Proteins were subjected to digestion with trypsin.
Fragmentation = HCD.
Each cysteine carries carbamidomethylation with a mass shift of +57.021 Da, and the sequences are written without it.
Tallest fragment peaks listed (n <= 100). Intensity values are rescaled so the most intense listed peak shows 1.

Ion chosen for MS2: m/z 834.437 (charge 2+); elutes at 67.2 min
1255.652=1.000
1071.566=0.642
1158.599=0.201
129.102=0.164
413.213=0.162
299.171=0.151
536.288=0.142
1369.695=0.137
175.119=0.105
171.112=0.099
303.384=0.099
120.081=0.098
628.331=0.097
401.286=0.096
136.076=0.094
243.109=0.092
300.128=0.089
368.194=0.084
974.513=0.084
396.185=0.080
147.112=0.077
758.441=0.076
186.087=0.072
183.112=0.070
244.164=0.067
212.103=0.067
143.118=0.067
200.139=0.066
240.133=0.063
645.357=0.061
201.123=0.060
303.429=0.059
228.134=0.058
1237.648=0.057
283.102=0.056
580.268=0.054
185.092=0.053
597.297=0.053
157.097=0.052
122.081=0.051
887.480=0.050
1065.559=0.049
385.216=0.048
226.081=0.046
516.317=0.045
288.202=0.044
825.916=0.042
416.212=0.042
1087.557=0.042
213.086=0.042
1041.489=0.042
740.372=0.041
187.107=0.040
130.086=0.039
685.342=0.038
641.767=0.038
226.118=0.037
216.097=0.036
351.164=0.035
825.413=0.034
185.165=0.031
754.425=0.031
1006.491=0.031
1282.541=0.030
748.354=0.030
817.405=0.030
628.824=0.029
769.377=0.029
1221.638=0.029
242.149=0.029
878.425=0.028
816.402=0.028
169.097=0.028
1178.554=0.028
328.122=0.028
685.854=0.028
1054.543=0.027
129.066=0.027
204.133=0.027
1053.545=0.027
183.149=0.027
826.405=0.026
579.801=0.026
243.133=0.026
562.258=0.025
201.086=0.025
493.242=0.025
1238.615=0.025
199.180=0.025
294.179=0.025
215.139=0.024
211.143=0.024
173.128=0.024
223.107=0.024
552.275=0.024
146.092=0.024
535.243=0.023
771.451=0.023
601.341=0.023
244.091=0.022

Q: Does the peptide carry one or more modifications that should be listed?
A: No, none.

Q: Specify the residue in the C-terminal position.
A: That is arginine (R).

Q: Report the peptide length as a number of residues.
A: 15 amino acid residues.

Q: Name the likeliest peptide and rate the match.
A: LGQNPSPSELEDLIR (99%)

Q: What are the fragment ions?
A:
143.12 → a2
157.10 → int. PS-CO
171.11 → b2
175.12 → y1
185.09 → int. PS
186.09 → int. GQ
212.10 → int. NP
215.14 → int. EL-CO
243.11 → int. QN
243.13 → int. EL
288.20 → y2
299.17 → b3
300.13 → int. GQN
385.22 → a4
396.19 → b4-NH3
401.29 → y3
413.21 → b4
493.24 → b5-NH3
516.32 → y4
536.29 → y9++
579.80 → y10++
580.27 → b6-NH3
597.30 → b6
628.33 → y11++
645.36 → y5
740.37 → y13-H2O++
758.44 → y6
769.38 → y14-NH3++
825.92 → precursor-NH3++
887.48 → y7
974.51 → y8
1006.49 → b10-NH3
1053.55 → y9-H2O
1054.54 → y9-NH3
1071.57 → y9
1158.60 → y10
1237.65 → y11-H2O
1238.62 → y11-NH3
1255.65 → y11
1369.70 → y12

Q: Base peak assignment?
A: mz=1255.652; ion=y11; description=the last 11 residues (PSPSELEDLIR), charge 1+

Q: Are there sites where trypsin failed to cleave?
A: Zero missed sites.